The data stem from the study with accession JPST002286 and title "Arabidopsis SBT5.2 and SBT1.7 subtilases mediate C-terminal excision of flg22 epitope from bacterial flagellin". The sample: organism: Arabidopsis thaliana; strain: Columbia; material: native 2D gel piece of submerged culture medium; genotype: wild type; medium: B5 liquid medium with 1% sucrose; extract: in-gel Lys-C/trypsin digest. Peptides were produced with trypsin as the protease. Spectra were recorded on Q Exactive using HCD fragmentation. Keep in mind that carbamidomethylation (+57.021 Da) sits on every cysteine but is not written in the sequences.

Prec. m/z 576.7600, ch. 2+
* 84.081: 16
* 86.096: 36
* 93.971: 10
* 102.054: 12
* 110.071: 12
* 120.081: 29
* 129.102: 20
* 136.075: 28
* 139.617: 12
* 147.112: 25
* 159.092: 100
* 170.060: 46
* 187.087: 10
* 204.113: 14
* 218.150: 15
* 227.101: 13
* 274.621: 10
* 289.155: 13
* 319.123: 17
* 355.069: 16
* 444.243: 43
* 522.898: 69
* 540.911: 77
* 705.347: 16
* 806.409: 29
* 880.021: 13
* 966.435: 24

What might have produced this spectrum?
WCTFNPEAK 99%

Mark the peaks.
84.08 is imm(K-NH3), 102.05 is imm(E), 120.08 is imm(F), 129.10 is y1-H2O, 147.11 is y1, 159.09 is imm(W), 218.15 is y2, 227.10 is int(PE), 319.12 is a2, 444.24 is y4, 705.35 is y6, 806.41 is y7, 966.44 is y8

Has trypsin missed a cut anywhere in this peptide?
No site was missed.

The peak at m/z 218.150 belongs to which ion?
Identity of m/z 218.150: y2 - the last 2 residues (AK), charge 1+.

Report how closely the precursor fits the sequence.
The theoretical m/z is 576.7608, which gives an error of -1.3 ppm.

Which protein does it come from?
Glucan endo-1,3-beta-glucosidase 8 (At1g64760, Q6NKW9, Arabidopsis thaliana), residues 366 to 374 (not unique: other genes encoding it, 2).